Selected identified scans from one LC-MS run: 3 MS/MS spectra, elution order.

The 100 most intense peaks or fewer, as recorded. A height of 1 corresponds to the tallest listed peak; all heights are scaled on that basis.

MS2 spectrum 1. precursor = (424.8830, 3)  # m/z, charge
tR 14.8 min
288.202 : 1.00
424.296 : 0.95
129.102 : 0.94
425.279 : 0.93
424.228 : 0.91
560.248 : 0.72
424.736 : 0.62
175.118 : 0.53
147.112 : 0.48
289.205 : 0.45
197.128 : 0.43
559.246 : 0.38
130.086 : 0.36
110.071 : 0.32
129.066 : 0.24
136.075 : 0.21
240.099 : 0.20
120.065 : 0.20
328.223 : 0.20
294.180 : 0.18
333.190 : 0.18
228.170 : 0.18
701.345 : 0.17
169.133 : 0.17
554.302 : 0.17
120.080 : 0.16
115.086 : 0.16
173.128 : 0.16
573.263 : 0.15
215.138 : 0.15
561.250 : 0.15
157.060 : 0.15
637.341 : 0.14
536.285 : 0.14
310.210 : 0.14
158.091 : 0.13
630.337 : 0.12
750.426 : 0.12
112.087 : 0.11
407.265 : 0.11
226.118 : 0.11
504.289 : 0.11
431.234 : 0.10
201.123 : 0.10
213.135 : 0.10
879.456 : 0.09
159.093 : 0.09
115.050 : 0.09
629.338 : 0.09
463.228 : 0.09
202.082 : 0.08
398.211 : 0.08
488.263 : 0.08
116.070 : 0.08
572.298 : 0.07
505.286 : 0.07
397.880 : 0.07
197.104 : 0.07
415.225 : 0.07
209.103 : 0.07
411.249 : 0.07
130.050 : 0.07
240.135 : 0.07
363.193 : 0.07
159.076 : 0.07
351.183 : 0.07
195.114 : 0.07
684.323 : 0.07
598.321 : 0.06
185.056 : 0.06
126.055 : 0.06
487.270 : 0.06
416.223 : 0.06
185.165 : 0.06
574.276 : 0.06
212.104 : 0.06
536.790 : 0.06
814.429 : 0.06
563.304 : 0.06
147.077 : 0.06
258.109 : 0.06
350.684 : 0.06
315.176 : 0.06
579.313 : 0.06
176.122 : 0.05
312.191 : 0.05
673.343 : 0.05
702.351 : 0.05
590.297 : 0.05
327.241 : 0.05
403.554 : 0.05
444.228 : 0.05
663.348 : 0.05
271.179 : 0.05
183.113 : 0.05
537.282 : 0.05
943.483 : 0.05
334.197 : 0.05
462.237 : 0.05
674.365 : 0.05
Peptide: SNKEIM[Oxidation]EHIR
ID confidence: confident
Identified fragments: 110.071 [imm H]; 112.087 [imm R-NH3]; 158.091 [y1-NH3]; 175.118 [y1]; 176.122 [y1 isotope]; 185.056 [b2-NH3]; 202.082 [b2]; 213.135 [y3^2]; 271.179 [y2-NH3]; 288.202 [y2]; 289.205 [y2 isotope]; 403.554 [p-CH4SO^3]; 463.228 [y7-H2O^2]; 536.285 [y8^2]; 536.790 [y8^2 isotope]; 554.302 [y4]; 572.298 [b5]; 637.341 [y5-CH4SO]; 684.323 [y5-NH3]; 701.345 [y5]; 702.351 [y5 isotope]; 750.426 [y6-CH4SO]; 814.429 [y6]; 943.483 [y7]

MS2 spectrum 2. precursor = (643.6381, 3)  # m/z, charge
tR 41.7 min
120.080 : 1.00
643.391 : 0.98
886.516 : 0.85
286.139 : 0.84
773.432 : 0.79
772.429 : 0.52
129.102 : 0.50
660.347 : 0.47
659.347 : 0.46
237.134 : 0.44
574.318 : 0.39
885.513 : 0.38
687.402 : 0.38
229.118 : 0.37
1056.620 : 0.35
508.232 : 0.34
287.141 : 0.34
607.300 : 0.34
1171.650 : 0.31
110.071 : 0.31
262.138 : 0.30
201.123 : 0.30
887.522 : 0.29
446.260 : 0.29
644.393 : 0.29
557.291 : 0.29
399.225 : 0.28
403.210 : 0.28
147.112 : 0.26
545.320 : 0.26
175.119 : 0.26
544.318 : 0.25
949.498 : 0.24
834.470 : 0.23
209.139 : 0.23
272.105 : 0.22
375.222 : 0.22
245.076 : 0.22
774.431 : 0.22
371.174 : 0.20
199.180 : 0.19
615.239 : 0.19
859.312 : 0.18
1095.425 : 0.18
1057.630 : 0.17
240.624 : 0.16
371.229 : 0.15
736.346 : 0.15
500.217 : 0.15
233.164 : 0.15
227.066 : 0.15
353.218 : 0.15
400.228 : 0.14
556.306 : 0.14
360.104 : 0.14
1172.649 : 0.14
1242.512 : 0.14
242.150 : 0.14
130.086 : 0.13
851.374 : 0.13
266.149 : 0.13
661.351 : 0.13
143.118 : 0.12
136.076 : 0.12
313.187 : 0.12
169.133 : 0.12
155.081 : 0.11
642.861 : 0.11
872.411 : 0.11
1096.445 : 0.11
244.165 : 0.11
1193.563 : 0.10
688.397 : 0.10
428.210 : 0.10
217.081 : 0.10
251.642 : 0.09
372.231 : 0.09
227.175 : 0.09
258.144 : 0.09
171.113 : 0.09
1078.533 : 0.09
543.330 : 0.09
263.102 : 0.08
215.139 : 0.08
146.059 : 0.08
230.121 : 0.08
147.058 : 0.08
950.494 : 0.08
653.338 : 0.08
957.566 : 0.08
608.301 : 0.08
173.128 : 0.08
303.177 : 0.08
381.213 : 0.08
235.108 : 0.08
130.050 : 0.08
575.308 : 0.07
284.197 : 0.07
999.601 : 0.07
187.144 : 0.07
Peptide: HVPC[+71.0371]VEDEDFIQALDK
ID confidence: probable
Identified fragments: 110.071 [imm H]; 120.080 [imm F]; 129.102 [y1-H2O]; 130.086 [y1-NH3]; 147.112 [y1]; 209.139 [a2]; 237.134 [b2]; 262.138 [y2]; 313.187 [internal-IQA]; 360.104 [internal-DED]; 371.174 [internal-VPC[+71.0371]]; 375.222 [y3]; 428.210 [internal-QALD]; 446.260 [y4]; 500.217 [internal-PC[+71.0371]VE]; 508.232 [b4]; 556.306 [y5-H2O]; 557.291 [y5-NH3]; 574.318 [y5]; 607.300 [b5]; 608.301 [b5 isotope]; 615.239 [internal-PC[+71.0371]VED]; 687.402 [y6]; 736.346 [b6]; 834.470 [y7]; 851.374 [b7]; 949.498 [y8]; 950.494 [y8 isotope]; 1078.533 [y9]; 1095.425 [b9]; 1193.563 [y10]; 1242.512 [b10]
Another precursor seems to contribute: IDGLLIDQIQR (2+), giving 175.119 [y1]; 229.118 [b2]; 286.139 [b3]; 303.177 [y2]; 399.225 [b4]; 544.318 [y4]; 659.347 [y5]; 772.429 [y6]; 885.513 [y7]

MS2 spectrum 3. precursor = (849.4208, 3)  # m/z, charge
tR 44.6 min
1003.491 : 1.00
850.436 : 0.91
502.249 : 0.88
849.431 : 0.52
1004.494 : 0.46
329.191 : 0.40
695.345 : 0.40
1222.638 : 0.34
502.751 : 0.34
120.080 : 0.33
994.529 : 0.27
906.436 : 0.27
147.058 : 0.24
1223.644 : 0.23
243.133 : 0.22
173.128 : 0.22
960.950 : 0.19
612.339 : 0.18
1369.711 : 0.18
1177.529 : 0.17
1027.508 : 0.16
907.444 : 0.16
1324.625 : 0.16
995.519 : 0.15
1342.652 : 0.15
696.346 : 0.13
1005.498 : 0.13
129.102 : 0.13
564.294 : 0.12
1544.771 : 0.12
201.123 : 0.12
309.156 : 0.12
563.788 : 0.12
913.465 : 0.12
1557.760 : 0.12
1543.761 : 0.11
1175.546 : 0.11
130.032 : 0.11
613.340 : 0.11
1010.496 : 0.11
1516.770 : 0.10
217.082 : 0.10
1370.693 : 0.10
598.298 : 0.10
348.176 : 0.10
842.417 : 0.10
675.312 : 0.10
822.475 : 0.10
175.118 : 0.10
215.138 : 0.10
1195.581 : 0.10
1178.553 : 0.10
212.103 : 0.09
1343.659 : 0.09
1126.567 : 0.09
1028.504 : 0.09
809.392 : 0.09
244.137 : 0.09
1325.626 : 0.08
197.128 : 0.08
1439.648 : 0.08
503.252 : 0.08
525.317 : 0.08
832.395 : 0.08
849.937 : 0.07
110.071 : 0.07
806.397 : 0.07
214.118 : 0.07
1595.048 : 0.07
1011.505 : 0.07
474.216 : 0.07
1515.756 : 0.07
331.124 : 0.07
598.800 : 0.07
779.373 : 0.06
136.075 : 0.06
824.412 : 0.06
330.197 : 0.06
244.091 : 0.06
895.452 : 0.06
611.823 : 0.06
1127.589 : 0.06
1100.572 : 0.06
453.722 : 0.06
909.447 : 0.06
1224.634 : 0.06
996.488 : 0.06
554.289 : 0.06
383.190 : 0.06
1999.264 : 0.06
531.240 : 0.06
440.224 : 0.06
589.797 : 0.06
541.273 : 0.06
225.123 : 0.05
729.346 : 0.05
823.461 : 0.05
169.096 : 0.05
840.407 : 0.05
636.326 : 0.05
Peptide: SRPALSPLGDIDFC[+71.0371]PPNPGPDGPR
ID confidence: probable
Identified fragments: 120.080 [imm F]; 169.096 [internal-PA]; 173.128 [internal-LS-CO]; 175.118 [y1]; 201.123 [internal-LS]; 212.103 [internal-PN]; 309.156 [internal-PPN]; 329.191 [y3]; 330.197 [y3 isotope]; 348.176 [y7^2]; 383.190 [internal-PLGD]; 453.722 [y9^2]; 502.249 [y10^2]; 502.751 [y10^2 isotope]; 503.252 [y10^2 2nd isotope]; 525.317 [b5]; 541.273 [y5]; 598.298 [y6]; 611.823 [b12^2]; 612.339 [b6]; 613.340 [b6 isotope]; 695.345 [y7]; 696.346 [y7 isotope]; 809.392 [y8]; 822.475 [b8]; 906.436 [y9]; 907.444 [y9 isotope]; 994.529 [b10]; 1003.491 [y10]; 1004.494 [y10 isotope]; 1005.498 [y10 2nd isotope]; 1177.529 [y11]; 1222.638 [b12]; 1223.644 [b12 isotope]; 1324.625 [y12]; 1325.626 [y12 isotope]; 1369.711 [b13]; 1439.648 [y13]; 1515.756 [a14]; 1516.770 [a14 isotope]; 1543.761 [b14]; 1544.771 [b14 isotope]

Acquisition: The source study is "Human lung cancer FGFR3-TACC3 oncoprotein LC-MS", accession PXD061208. Sample from Homo sapiens. The study looks for interaction partners that may mediate oncogenesis driven by the FGFR3-TACC3 fusion in lung cancer. FLAG immunoprecipitates from A549 cells expressing FGFR3 or one of two FGFR3-TACC3 fusion variants (FTS, FTL) were analysed by label-free quantitative proteomics. Conditions of this sample: strain: A549; material: cell lysate immunoprecipitate; genotype: FGFR3 overexpression; extract: anti-FLAG immunoprecipitation. The peptides result from digestion with trypsin. Fragmentation: HCD; instrument: Orbitrap Exploris 480.